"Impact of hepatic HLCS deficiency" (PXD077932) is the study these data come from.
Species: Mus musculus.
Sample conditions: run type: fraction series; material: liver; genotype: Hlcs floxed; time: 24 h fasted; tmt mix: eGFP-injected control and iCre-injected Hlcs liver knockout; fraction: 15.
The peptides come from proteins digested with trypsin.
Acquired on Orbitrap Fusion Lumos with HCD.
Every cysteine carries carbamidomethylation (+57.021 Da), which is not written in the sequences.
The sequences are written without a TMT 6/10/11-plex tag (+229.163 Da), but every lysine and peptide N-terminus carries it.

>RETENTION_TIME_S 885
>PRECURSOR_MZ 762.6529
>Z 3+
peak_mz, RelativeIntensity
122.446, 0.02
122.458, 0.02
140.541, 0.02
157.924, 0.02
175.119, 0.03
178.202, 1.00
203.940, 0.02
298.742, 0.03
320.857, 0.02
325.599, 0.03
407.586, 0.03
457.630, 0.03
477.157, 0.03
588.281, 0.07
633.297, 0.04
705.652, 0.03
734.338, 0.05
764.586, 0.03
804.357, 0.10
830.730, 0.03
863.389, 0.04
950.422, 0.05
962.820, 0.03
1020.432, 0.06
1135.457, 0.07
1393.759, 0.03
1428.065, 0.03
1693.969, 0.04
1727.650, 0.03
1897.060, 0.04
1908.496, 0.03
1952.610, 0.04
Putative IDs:
#1 ENDTDSEDNSSETSNQER (99%)
Modifications: only the fixed ones; Theoretical neutral mass: 2284.9366 Da; Intensity explained: 24%; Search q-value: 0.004; Neutral mass: 2284.937 Da
Peak annotations:
175.119 → y1
633.297 → y5
734.338 → y6
863.389 → y7
950.422 → y8
588.281 → b3
804.357 → b5
1020.432 → b7
1135.457 → b8